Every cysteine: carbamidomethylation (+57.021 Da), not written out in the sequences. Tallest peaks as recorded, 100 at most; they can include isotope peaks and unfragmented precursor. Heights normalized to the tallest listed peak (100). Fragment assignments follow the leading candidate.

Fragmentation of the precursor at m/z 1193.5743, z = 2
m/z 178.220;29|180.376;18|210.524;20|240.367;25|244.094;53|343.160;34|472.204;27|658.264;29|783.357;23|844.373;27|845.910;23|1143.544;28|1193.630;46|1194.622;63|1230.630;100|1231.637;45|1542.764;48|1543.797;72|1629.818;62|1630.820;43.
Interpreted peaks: 1230.63 [y(12)+]; 1542.76 [y(15)+ +PSQ]; 1629.82 [y(16)+ +S]; 244.09 [b(2)+ +NE]; 343.16 [b(3)+ +V]; 472.20 [b(4)+ +E]; 658.26 [b(6)+ +EG]; 844.37 [b(8)+ +VS]; 1231.64 [y(12)+ 13C]; 1630.82 [y(16)+ 13C]
Match: NEVEEGVSPSQPSMDGILDAIAK (prob. 0.90)
Modifications: none
Monoisotopic mass: 2385.1370 Da
Precursor mass error: -1.2 ppm
From protein: Exocyst complex component 3 (EXOC3, O60645)
Organism: Homo sapiens
Precursor neutral mass: 2385.134 Da
Stretches of unproven order: N1-E2, E5-G6, P9-Q11, P12-K23

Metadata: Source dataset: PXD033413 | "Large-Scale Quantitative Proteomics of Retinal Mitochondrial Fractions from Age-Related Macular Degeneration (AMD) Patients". The analysed material came from Homo sapiens. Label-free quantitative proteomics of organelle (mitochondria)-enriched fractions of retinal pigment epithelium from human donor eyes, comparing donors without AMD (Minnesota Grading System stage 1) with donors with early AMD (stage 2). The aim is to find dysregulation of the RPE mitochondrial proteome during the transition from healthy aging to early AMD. Experimental condition: material: retinal pigment epithelium, organelle-enriched fraction; clinical group: no AMD (Minnesota Grading System stage 1). Enzyme used for proteolysis: trypsin. Tandem mass spectra were obtained on Orbitrap Fusion Lumos.